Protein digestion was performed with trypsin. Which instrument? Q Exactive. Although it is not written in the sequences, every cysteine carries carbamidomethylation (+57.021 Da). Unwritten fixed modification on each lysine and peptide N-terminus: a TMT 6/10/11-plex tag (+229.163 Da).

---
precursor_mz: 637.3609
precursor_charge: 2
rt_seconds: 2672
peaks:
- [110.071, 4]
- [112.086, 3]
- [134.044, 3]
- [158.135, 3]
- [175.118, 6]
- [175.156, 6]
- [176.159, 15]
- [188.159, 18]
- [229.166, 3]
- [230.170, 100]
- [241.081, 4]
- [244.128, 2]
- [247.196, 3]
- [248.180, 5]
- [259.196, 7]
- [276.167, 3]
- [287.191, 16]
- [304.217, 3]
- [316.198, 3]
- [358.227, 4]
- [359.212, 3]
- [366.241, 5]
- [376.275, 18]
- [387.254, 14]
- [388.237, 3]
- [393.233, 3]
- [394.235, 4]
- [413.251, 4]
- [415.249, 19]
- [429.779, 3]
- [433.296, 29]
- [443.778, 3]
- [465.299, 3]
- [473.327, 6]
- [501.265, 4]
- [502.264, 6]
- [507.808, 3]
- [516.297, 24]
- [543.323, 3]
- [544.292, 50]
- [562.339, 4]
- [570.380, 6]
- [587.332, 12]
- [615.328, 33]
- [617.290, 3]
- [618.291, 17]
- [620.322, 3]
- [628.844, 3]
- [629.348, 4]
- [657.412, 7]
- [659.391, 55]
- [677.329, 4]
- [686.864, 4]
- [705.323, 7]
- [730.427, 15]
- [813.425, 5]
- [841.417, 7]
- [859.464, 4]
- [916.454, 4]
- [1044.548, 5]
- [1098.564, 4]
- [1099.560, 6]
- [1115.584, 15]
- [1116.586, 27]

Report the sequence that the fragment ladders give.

The neutral mass is 1272.707 Da for the 2+ precursor at m/z 637.3609.

y ladder from the C-terminus, baseline water + proton = 19.018:
y1 376.275: +357.257 = K(+229.16)
y2 433.296: +57.021 = G
y3 562.339: +129.043 = E
y4 659.391: +97.052 = P
y5 730.427: +71.036 = A
y6 859.464: +129.037 = E
What is left from the last y ion to MH+: 414.25 = a mass that would fit A + N, or G + Q, after taking off the terminal +229.16

b ladder (N-terminus first), start = proton (1.007):
b1 287.191: +286.184 = G with the terminal +229.16
b2 415.249: +128.058 = Q
b3 544.292: +129.043 = E
b4 615.328: +71.036 = A
b6 841.417: +226.089 = a mass that would fit E + P
Going from the last b ion to the whole peptide (MH+ minus water): 414.29 = a mass that would fit G + K(+229.16)

Answer: the peptide is GQEAPEGK, with calculated mass 1272.708 Da.

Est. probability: 0.99
Peak assignments:
376.275: y1
433.296: y2
562.339: y3
659.391: y4
730.427: y5
859.464: y6
287.191: b1
415.249: b2
544.292: b3
615.328: b4
841.417: b6
259.196: a1
387.254: a2
516.297: a3
587.332: a4
813.425: a6
628.844: prec-NH3(2+)
230.170: intact tag
629.348: prec-NH3(2+) M+1